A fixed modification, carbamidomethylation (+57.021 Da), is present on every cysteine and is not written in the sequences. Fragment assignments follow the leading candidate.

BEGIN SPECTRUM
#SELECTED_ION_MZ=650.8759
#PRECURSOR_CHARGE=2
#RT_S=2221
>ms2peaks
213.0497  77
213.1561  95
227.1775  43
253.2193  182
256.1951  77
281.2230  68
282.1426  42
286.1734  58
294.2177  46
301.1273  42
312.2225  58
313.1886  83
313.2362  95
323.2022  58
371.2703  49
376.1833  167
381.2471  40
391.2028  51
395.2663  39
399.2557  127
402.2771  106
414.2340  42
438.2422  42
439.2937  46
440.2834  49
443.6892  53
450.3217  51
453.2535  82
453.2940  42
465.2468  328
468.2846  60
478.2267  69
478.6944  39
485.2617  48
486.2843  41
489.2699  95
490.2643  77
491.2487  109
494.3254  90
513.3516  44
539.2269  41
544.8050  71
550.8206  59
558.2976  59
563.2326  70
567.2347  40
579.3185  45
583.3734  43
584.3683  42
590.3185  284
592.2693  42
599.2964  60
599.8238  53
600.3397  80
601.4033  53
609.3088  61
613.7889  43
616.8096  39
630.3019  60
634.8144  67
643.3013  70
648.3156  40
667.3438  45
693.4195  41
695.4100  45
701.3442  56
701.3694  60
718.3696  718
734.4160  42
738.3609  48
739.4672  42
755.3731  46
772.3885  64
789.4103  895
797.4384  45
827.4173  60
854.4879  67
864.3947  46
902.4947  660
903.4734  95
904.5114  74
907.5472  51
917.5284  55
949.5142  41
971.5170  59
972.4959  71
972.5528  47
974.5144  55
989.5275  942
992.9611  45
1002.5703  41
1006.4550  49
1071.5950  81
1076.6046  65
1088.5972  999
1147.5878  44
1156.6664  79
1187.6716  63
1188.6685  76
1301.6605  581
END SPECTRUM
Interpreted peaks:
1088.5972 y10
989.5275 y9
789.4103 y7
718.3696 y6
902.4947 y8
590.3185 y5
376.1833 y3
399.2557 b4
213.1561 b2
489.2699 y4
494.3254 b5-H2O
313.1886 int LAQ
1188.6685 y11 isotope
544.8050 y10²⁺
972.4959 y9-NH3
772.3885 y7-NH3
1187.6716 y11
971.5170 y9-H2O
312.2225 b3
701.3442 y6-NH3
907.5472 b9-H2O
294.2177 b3-H2O
583.3734 b6
414.2340 int LAQT
693.4195 b7-H2O
381.2471 b4-H2O
Sequences that fit:
1) LVVSLAQTLNDK, 0.99
PTMs: none
Molecular formula: C57H101N15O19
Theoretical neutral mass: 1299.7398 Da
Error: -2.0 ppm
From protein: Zinc-dependent metalloprotease, MMP subfamily 2 (CCNA_03467, A0A0H3CF07)
Protein's organism: Caulobacter vibrioides
Neutral mass: 1299.737 Da
Order taken from the database: N10-K12

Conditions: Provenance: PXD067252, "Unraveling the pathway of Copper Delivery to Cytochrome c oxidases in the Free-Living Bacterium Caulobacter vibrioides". The sample was prepared from Caulobacter vibrioides NA1000. Sample conditions: strain: NA1000; material: whole cells. The proteins underwent trypsin digestion. Note that the instrument was timsTOF Pro.